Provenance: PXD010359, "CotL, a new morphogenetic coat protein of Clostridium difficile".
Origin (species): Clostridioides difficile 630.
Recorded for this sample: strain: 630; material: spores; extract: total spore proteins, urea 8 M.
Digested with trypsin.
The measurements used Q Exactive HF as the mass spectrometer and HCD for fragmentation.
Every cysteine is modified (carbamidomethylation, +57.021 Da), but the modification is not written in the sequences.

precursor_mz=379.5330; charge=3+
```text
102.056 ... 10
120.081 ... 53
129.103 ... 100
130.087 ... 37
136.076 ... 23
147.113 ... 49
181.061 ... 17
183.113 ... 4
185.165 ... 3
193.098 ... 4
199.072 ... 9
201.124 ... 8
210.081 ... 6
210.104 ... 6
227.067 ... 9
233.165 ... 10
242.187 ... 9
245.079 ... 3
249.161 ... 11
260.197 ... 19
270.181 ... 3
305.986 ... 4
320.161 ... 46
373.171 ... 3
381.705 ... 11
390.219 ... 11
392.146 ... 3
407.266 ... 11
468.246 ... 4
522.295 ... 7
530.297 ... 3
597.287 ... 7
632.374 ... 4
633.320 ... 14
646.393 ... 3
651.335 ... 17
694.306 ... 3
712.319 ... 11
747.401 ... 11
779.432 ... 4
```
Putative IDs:
1. EDLKEDFIK (confident, 99%)
Mods: none
Chemical formula: C51H81N11O18
Share of listed intensity explained: 69%
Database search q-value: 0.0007
Protein: UTP--glucose-1-phosphate uridylyltransferase (gtaB1, Q180Y5)
Species: Clostridioides difficile
Observed mass: 1135.577 Da
Annotation:
```text
102.056 ... 10 <a1>
120.081 ... 53 <F immonium>
129.103 ... 100 <y1-H2O>
130.087 ... 37 <y1-NH3>
136.076 ... 23 <none>
147.113 ... 49 <y1>
181.061 ... 17 <none>
183.113 ... 4 <none>
185.165 ... 3 <none>
193.098 ... 4 <none>
199.072 ... 9 <none>
201.124 ... 8 <none>
210.081 ... 6 <none>
210.104 ... 6 <none>
227.067 ... 9 <b2-H2O>
233.165 ... 10 <none>
242.187 ... 9 <y2-H2O>
245.079 ... 3 <b2>
249.161 ... 11 <none>
260.197 ... 19 <y2>
270.181 ... 3 <none>
305.986 ... 4 <none>
320.161 ... 46 <none>
373.171 ... 3 <internal KED>
381.705 ... 11 <y6-NH3++>
390.219 ... 11 <y6++>
392.146 ... 3 <internal EDF>
407.266 ... 11 <y3>
468.246 ... 4 <b4-H2O>
522.295 ... 7 <y4>
530.297 ... 3 <none>
597.287 ... 7 <b5-H2O>
632.374 ... 4 <none>
633.320 ... 14 <y5-H2O>
646.393 ... 3 <none>
651.335 ... 17 <y5>
694.306 ... 3 <none>
712.319 ... 11 <b6-H2O>
747.401 ... 11 <none>
779.432 ... 4 <y6>
```